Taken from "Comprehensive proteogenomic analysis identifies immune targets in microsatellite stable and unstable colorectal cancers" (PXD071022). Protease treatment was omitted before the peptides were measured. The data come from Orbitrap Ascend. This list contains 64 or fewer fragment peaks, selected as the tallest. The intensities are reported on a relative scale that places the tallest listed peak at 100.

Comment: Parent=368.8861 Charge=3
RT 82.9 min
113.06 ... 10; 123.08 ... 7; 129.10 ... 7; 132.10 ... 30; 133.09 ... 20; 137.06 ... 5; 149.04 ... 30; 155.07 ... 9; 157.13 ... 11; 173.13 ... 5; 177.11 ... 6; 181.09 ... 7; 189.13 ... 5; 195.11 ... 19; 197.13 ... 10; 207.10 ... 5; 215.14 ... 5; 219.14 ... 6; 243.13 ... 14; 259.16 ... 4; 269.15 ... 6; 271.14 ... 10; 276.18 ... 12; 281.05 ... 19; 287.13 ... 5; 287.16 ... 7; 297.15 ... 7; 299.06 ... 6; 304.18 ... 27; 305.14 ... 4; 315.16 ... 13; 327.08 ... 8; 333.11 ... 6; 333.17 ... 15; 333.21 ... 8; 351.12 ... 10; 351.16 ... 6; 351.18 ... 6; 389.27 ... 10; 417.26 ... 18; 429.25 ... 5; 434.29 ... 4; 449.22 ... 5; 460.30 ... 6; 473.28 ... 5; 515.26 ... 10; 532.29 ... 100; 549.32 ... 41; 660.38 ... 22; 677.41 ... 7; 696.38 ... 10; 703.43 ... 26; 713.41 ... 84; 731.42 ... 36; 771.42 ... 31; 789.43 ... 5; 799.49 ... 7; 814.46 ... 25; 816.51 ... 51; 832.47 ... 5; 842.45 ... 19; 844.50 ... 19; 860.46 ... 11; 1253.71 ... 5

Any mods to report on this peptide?
No modifications to list.

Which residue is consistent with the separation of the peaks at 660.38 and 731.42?
Between the peaks lies a gap of 71.04, matching alanine (A), for which the residue mass is 71.04.

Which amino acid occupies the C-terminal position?
That is leucine or isoleucine (L/I).

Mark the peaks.
132.10 [y1 +L], 304.18 [b2 +RF], 417.26 [b3 +L], 532.29 [b4 +D], 660.38 [b5 +K], 731.42 [b6 +A], 844.50 [b7 +L], 243.13 [y2-18], 515.26 [b4-17], 713.41 [b6-18], 276.18 [a2], 389.27 [a3], 703.43 [a6], 816.51 [a7]

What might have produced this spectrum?
* RFLDKALEL | 0.99

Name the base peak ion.
It is b4 at m/z 532.29: the first 4 residues (RFLD), charge 1+.